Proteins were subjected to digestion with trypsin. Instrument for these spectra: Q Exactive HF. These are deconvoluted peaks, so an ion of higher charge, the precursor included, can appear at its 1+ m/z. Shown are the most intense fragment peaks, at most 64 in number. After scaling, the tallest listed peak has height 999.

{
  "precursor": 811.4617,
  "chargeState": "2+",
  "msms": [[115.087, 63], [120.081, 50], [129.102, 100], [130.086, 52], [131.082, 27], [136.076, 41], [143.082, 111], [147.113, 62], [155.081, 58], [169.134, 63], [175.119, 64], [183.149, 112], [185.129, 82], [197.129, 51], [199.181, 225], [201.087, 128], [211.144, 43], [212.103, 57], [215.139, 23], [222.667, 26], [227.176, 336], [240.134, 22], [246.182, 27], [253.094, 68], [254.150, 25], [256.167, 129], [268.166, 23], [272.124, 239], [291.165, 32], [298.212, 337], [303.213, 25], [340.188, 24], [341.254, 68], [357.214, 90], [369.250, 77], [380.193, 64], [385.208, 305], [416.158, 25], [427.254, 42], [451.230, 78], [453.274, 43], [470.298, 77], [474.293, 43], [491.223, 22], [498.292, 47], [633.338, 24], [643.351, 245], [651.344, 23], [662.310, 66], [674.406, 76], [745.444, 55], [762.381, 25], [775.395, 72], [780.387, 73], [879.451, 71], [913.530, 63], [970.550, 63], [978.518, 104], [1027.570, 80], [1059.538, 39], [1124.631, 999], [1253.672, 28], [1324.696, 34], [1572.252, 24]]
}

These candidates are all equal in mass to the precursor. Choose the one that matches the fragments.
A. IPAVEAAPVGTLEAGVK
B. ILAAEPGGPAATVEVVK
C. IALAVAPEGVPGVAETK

B. Series b and y, matched ions: 4 for A, 15 for B and 6 for C.

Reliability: very high, 99%
Assignments: [(1124.631, "y12"), (298.212, "b3"), (227.176, "b2"), (385.208, "int. LAAE"), (272.124, "int. AAE"), (199.181, "a2"), (256.167, "int. LAA"), (201.087, "int. AE"), (143.082, "int. AA"), (129.102, "y1-H2O"), (185.129, "int. LA"), (1027.570, "y11"), (451.230, "int. PGGPAA"), (470.298, "a5"), (369.250, "b4"), (674.406, "y6"), (341.254, "a4"), (380.193, "int. PGGPA"), (970.550, "y10"), (913.530, "y9"), (115.087, "int. AA-CO"), (147.113, "y1"), (155.081, "int. PG"), (212.103, "int. PGG"), (745.444, "y7"), (130.086, "y1-NH3"), (498.292, "b5"), (474.293, "y4"), (427.254, "int. VEVV"), (1324.696, "y14"), (1253.672, "y13"), (246.182, "y2"), (240.134, "int. PAA")]